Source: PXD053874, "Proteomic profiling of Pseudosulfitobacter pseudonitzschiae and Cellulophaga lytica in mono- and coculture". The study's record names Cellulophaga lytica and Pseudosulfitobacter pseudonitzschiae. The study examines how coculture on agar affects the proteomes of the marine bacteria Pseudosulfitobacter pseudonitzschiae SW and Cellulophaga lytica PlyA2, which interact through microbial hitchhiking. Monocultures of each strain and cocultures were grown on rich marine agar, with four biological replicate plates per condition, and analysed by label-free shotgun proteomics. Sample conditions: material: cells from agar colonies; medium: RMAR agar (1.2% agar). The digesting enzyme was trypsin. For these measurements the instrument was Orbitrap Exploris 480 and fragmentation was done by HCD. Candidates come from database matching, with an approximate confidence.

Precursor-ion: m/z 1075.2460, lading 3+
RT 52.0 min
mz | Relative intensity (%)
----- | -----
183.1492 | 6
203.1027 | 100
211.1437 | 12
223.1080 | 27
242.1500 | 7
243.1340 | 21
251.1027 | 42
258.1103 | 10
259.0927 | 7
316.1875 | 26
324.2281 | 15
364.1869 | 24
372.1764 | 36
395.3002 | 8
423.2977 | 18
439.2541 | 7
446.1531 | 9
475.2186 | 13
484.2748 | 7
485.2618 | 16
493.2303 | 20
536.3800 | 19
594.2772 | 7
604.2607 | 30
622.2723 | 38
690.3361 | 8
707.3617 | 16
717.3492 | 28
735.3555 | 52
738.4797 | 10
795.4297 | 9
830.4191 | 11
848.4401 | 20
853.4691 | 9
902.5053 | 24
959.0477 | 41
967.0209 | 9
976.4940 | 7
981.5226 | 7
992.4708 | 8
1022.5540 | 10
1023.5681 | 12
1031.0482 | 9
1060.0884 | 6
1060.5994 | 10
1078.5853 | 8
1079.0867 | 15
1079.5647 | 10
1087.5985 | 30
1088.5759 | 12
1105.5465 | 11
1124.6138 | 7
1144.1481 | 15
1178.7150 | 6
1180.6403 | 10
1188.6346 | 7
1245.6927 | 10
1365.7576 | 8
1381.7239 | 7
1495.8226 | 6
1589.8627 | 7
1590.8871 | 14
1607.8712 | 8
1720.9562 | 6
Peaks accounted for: 203.1027: y2+, 316.1875: y3+, 738.4797: y7+, 1060.0884: y19++, 1124.6138: y20++, 1188.6346: y21++, 251.1027: b2+, 364.1869: b3+, 493.2303: b4+, 622.2723: b5+, 735.3555: b6+, 848.4401: b7+, 976.4940: b8+, 1105.5465: b9+, 475.2186: b4-H2O+, 604.2607: b5-H2O+, 717.3492: b6-H2O+, 223.1080: a2+, 594.2772: a5+, 707.3617: a6+, 183.1492: internal IP-CO, 211.1437: internal IP, 242.1500: internal IQ, 243.1340: internal LE, 258.1103: internal QE, 259.0927: internal EE, 324.2281: internal IPL, 372.1764: internal LEE, 423.2977: internal PLLV, 439.2541: internal EPVL, 484.2748: internal ELIQ, 485.2618: internal LEEL, 536.3800: internal PLLVL, 1060.5994: y19++ iso1
Best candidate: SYLEELIQEPVLENADYHTKIPLLVLPS (good)
Molecular formula: C149H235N33O46
Precursor error: +3.0 ppm
Cleavages seen: 11 of 27
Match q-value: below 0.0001
Measured neutral mass: 3222.716 Da